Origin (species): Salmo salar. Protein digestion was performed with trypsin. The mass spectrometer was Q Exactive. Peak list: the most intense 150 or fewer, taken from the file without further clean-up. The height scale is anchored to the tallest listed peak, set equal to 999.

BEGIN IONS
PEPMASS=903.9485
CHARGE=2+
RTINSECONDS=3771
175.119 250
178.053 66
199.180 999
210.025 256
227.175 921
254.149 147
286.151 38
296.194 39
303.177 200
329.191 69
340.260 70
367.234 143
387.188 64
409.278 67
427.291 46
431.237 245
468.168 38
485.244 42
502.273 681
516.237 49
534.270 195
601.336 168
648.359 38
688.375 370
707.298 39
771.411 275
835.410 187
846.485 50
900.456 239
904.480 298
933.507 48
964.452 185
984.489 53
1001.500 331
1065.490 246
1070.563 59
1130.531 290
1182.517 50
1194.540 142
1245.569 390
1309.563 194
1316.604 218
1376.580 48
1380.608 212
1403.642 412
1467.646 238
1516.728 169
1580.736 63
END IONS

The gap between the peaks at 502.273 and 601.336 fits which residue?
The spacing comes out at 99.063. That corresponds to valine (V), residue mass 99.068.

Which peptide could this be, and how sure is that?
IILSADETEM[Oxidation]SVAQQR
Match probability: 99%

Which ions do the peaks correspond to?
175.119 [y(1)], 199.180 [a(2)], 227.175 [b(2)], 286.151 [y(2)-NH3], 303.177 [y(2)], 340.260 [b(3)], 387.188 [internal LSAD], 409.278 [b(4)-H2O], 427.291 [b(4)], 431.237 [y(3)], 485.244 [y(4)-NH3], 502.273 [y(4)], 601.336 [y(5)], 688.375 [y(6)], 771.411 [y(7)-CH4SO], 835.410 [y(7)], 900.456 [y(8)-CH4SO], 964.452 [y(8)], 1001.500 [y(9)-CH4SO], 1065.490 [y(9)], 1194.540 [y(10)], 1245.569 [y(11)-CH4SO], 1309.563 [y(11)], 1316.604 [y(12)-CH4SO], 1380.608 [y(12)], 1403.642 [y(13)-CH4SO], 1467.646 [y(13)], 1516.728 [y(14)-CH4SO], 1580.736 [y(14)]

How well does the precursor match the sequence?
m/z calculated: 903.9487. Resulting error: -0.3 ppm.